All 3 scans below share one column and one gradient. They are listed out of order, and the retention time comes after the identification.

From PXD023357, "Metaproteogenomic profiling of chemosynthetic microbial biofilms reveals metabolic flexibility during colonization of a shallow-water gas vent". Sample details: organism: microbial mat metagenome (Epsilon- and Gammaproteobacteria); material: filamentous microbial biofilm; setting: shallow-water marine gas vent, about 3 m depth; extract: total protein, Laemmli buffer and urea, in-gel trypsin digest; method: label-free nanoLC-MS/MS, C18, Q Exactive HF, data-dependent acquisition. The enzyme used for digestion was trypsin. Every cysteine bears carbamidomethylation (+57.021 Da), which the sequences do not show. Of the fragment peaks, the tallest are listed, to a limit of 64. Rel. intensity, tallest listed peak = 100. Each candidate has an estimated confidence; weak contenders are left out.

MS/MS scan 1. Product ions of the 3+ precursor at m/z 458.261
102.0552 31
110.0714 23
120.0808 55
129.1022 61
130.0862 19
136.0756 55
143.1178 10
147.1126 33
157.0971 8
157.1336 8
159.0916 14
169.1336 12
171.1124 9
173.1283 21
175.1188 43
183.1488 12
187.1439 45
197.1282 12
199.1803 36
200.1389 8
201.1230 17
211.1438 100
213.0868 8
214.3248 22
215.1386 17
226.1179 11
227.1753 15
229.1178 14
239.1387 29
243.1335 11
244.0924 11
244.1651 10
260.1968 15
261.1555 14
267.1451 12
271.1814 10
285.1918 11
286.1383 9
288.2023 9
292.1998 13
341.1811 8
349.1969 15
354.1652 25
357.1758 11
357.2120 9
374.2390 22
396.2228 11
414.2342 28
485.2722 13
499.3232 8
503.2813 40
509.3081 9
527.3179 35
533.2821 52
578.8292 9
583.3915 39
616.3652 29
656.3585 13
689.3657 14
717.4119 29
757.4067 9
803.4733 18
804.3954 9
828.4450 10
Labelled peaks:
Imm-E: 102.06
y1-H2O: 129.10
y1-NH3: 130.09
y1: 147.11
y2: 260.20
b3: 285.19
internal-GVE: 286.14
internal-LEN: 357.18
y3-NH3: 357.21
y3: 374.24
b4-H2O: 396.22
b4: 414.23
y4-H2O: 485.27
a5: 499.32
y4: 503.28
b5-H2O: 509.31
b5: 527.32
y5: 616.37
b6: 656.36
y6: 717.41
b7: 757.41
y7-H2O: 828.45
Proposed sequence: KGVELETLENLK
Confidence: secure, 99%
Could also be: n/a
Recorded at 100.6 min

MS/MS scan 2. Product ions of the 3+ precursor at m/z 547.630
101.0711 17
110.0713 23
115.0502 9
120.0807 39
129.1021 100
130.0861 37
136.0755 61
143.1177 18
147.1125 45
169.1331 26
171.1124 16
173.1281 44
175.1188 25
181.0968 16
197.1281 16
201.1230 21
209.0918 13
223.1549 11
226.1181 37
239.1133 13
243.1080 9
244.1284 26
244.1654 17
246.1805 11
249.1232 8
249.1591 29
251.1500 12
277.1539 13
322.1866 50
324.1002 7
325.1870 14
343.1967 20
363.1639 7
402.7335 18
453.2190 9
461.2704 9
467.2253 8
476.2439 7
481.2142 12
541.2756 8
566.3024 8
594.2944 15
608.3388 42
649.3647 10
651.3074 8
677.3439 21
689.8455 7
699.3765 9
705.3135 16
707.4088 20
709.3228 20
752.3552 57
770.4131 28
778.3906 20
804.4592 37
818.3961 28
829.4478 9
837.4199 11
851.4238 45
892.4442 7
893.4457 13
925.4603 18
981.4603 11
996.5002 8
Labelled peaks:
Imm-Q: 101.07
Imm-H: 110.07
b2: 115.05
Imm-F: 120.08
y1-H2O: 129.10
y1-NH3: 130.09
y1: 147.11
b3: 243.11
y2: 246.18
internal-FNT: 363.16
y7++: 402.73
a5: 453.22
y4: 461.27
internal-THLD: 467.23
b5: 481.21
a6: 566.30
b6: 594.29
y5: 608.34
y11++: 649.36
b13-NH3++: 689.85
y6: 707.41
b7: 709.32
y7: 804.46
b8: 837.42
Proposed sequence: GGQTHLDKPVFNTVK
Confidence: secure, 99%
Could also be: n/a
Recorded at 56.0 min

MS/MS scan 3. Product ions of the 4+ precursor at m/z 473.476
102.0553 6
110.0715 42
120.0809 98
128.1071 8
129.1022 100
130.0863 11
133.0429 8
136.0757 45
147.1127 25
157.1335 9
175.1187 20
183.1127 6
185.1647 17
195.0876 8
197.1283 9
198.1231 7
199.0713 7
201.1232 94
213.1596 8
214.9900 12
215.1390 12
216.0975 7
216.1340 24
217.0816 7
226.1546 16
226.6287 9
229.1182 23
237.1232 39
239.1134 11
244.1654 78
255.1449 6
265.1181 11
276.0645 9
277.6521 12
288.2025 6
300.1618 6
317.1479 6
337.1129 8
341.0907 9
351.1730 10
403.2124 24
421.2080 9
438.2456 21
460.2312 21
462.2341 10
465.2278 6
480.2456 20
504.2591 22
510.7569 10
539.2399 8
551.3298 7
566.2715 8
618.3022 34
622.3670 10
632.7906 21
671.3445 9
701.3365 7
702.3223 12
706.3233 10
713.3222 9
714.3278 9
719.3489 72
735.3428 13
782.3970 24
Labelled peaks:
Imm-E: 102.06
Imm-H: 110.07
Imm-F: 120.08
y1-H2O: 129.10
y1-NH3: 130.09
Imm-C(cam): 133.04
Imm-Y: 136.08
y1: 147.11
b2-H2O: 198.12
b2: 216.13
y2-H2O: 226.15
y2: 244.17
y4: 438.25
y8++: 460.23
b4-H2O: 462.23
b4: 480.25
y9++: 510.76
y5: 551.33
y10-H2O++: 566.27
y6: 622.37
y11++: 632.79
y12++: 706.32
y7: 782.40
Proposed sequence: SKTYFDETHCAIGHPK
Confidence: secure, 99%
Could also be: n/a
Recorded at 50.7 min